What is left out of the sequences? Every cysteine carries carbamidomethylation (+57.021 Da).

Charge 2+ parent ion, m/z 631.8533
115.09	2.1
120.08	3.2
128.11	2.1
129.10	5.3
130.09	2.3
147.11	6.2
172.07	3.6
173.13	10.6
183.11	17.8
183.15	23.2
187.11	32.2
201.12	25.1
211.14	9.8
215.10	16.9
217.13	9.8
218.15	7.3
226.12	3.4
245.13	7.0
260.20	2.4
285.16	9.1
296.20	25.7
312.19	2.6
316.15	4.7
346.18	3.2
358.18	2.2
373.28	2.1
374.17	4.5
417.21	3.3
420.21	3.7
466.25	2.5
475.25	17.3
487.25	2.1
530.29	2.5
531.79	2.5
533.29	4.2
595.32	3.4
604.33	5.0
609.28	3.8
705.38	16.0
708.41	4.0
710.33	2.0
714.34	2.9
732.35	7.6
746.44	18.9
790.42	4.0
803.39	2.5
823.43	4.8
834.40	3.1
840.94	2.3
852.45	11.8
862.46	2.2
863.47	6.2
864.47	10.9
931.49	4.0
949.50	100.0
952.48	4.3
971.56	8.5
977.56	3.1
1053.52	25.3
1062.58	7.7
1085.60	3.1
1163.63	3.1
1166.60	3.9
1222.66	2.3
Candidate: VTIPFTALSDAK (0.99)
Formula: C58H95N13O18 | Calculated mass: 1261.6918 Da | Mass error: +0.2 ppm | Explained intensity: 62% | Bond coverage: 10 of 11
Marked peaks:
- 949.50: y9
- 296.20: b3-H2O
- 201.12: b2
- 183.15: internal-IP-CO
- 183.11: b2-H2O
- 475.25: y9(2+)
- 705.38: y7
- 852.45: y8
- 173.13: a2
- 217.13: internal-PF-CO
- 211.14: internal-IP
- 1062.58: y10
- 218.15: y2
- 245.13: internal-PF
- 147.11: y1
- 129.10: y1-H2O
- 604.33: y6
- 316.15: y3-NH3
- 533.29: y5
- 931.49: y9-H2O
- 420.21: y4
- 417.21: internal-PFTA
- 346.18: internal-PFT
- 120.08: immonium F
- 1163.63: y11
- 312.19: internal-TIP
- 531.79: y10(2+)
- 530.29: internal-PFTAL
- 466.25: y9-H2O(2+)
- 130.09: y1-NH3
Looks chimeric with: DVTPLM(ox)HNPQPFEILK/3 at m/z 632.33, with b2 215.10, y2 260.20, y3 373.28, y6 746.44, y8 971.56, y9 1085.60, y10 1222.66

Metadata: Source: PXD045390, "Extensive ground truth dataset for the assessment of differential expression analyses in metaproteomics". Proteolysis: trypsin. Acquisition details: instrument Orbitrap Exploris 480, fragmentation HCD.